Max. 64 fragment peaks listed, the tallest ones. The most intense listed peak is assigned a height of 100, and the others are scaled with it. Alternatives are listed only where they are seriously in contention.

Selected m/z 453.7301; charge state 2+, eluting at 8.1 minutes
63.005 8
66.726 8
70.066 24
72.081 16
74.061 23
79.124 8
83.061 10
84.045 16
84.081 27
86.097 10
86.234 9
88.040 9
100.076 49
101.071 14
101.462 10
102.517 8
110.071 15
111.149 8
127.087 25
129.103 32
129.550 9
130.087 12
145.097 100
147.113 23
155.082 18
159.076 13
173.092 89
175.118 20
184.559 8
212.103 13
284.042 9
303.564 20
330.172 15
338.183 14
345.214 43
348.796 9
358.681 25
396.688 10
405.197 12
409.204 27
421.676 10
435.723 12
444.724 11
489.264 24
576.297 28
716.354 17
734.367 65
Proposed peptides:
1. ATGTSGSPTK - secure, 99%
Modified residues: none
Calculated mass: 905.4454 Da
Intensity explained: 64%
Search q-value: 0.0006
Protein: Ankyrin 2 (ANK2, A0AAA9T728)
Precursor neutral mass: 905.446 Da
Stretches of unproven order: A1-T2, G3-T4, G6-S7, P8-T9
Matched peaks:
63.005 8 ?
66.726 8 ?
70.066 24 imm(P)
72.081 16 ?
74.061 23 imm(T)
79.124 8 ?
83.061 10 ?
84.045 16 ?
84.081 27 imm(K-17)
86.097 10 ?
86.234 9 ?
88.040 9 ?
100.076 49 ?
101.071 14 ?
101.462 10 ?
102.517 8 ?
110.071 15 ?
111.149 8 ?
127.087 25 ?
129.103 32 y1-18
129.550 9 ?
130.087 12 y1-17
145.097 100 a2
147.113 23 y1
155.082 18 b2-18
159.076 13 internal-TG
173.092 89 b2
175.118 20 ?
184.559 8 ?
212.103 13 b3-18
284.042 9 ?
303.564 20 ?
330.172 15 y7-18(2+)
338.183 14 ?
345.214 43 y3
348.796 9 ?
358.681 25 y8-18(2+)
396.688 10 ?
405.197 12 ?
409.204 27 y9-18(2+)
421.676 10 ?
435.723 12 ?
444.724 11 parent-18(2+)
489.264 24 y5
576.297 28 y6
716.354 17 y8-18
734.367 65 y8

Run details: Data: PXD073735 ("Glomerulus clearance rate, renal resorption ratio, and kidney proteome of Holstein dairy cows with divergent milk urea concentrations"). Sample organism: Bos taurus. Conditions of this sample: strain: German Holstein; material: kidney cortex and medulla; medium: total mixed ration, 15% crude protein. Digest: trypsin. Acquisition instrument: Q Exactive HF.